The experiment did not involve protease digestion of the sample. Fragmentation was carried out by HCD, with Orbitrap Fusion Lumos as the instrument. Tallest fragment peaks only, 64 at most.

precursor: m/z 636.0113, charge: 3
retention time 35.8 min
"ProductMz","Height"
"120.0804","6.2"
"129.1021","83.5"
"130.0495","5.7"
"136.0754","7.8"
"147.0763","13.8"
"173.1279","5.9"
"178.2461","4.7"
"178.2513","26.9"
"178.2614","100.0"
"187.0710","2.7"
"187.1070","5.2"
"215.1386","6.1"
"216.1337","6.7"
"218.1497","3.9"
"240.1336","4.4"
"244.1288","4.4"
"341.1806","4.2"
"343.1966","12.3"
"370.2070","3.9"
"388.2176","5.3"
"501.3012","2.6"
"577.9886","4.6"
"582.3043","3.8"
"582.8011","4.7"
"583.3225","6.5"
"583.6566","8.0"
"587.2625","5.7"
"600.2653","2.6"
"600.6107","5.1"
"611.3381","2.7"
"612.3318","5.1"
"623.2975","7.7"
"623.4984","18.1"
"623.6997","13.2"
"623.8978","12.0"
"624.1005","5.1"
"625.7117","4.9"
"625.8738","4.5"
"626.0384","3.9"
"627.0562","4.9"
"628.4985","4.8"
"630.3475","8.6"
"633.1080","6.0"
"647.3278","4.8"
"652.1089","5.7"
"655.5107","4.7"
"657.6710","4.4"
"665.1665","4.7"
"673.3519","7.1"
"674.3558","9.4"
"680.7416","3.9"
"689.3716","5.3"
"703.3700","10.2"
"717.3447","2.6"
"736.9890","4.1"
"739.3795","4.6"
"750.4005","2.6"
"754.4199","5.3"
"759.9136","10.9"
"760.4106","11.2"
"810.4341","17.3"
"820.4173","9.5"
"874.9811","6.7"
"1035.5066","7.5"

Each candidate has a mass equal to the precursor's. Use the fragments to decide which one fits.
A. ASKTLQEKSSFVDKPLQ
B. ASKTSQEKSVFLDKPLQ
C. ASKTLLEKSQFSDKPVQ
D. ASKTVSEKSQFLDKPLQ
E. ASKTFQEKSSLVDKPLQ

C

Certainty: secure, 98%
Annotated peaks: {"147.0763": "y1", "343.1966": "y3", "673.3519": "y6", "820.4173": "y7", "1035.5066": "y9", "582.3043": "y10(2+)", "703.3700": "y12(2+)", "759.9136": "y13(2+)", "810.4341": "y14(2+)", "583.3225": "y15(3+)", "612.3318": "y16(3+)", "388.2176": "b4", "501.3012": "b5", "130.0495": "y1-NH3", "370.2070": "b4-H2O", "341.1806": "int DKP", "120.0804": "imm F", "582.8011": "y10(2+)+i", "583.6566": "y15(3+)+i", "760.4106": "y13(2+)+i"}